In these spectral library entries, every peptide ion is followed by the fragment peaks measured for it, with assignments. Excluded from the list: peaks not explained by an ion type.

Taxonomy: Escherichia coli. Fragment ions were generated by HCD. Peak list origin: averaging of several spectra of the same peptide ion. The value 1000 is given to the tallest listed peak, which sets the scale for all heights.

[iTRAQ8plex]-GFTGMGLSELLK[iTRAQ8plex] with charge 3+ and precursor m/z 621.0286
102.056  189 imm. E
104.054  301 imm. M
305.212  210 intact tag
362.234  119 b1
451.319  1000 y1
509.296  105 b2
564.406  464 y2
667.374  356 b4
677.492  113 y3
798.420  173 b5
855.438  533 b6
968.521  94 b7
1184.601  143 b9
Reliability: 0.99